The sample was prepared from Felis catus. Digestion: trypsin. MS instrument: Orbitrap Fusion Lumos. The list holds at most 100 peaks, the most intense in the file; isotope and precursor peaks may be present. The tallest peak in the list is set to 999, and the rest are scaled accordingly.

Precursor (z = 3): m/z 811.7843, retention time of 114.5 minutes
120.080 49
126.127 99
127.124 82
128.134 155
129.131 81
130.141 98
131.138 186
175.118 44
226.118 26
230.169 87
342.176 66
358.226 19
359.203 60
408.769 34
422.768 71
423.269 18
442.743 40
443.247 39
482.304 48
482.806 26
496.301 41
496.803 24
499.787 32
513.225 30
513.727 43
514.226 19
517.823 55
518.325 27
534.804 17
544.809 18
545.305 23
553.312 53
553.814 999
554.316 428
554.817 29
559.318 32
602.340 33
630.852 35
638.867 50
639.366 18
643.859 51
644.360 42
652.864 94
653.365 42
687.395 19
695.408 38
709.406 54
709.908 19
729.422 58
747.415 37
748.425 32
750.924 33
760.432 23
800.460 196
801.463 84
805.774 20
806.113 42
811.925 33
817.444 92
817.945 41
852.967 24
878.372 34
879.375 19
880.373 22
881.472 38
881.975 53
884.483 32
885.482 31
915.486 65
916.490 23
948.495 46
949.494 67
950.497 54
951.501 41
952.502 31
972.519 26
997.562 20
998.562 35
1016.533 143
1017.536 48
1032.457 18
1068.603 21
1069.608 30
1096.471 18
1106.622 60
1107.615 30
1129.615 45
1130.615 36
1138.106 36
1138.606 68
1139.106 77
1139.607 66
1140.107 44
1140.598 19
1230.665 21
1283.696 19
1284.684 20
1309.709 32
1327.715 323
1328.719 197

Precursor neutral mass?
Neutral mass = 3 × (m/z − 1.00728) = 2432.331 Da.

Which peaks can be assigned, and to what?
y1 +R = 175.118; y3 +PS = 359.203; y5 +SL = 559.318; y7 +GL = 729.422; y8 +A = 800.460; y9 +D = 915.486; y10 +T = 1016.533; y11 +I = 1129.615; y12 +T = 1230.665; y13 +P = 1327.715; b1 +(tmt)-Q = 358.226; b3++ +K(tmt)E = 422.768; b4++ +F = 496.301; b5 +D = 1106.622; b5++ = 553.814; b6++ +P = 602.340; b7++ +T = 652.864; b8++ +I = 709.406; b10++ +TD = 817.444; b11++ +A = 852.967; b12++ +G = 881.472; y3-NH3 = 342.176; y13-H2O = 1309.709; b5-H2O++ = 544.809; b5-NH3++ = 545.305; b7-H2O++ = 643.859; b9-H2O++ = 750.924; b14-H2O++ = 972.519; p-H2O+++ = 805.774; p-NH3+++ = 806.113; Imm-F = 120.080; cleaved tag = 230.169; reporter = 126.127; reporter = 127.124; reporter = 128.134; reporter = 129.131; reporter = 130.141; reporter = 131.138; b3++ M+1 = 423.269; b4++ M+1 = 496.803; b5++ M+1 = 554.316; b5++ M+2 = 554.817; b7-H2O++ M+1 = 644.360; b7++ M+1 = 653.365; b8++ M+1 = 709.908; y8 M+1 = 801.463; b10++ M+1 = 817.945; b12++ M+1 = 881.975; y9 M+1 = 916.490; y10 M+1 = 1017.536; y11 M+1 = 1130.615; y13 M+1 = 1328.719

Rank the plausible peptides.
(tmt)-QK(tmt)EFDPTITDAGLSLPSR, 99%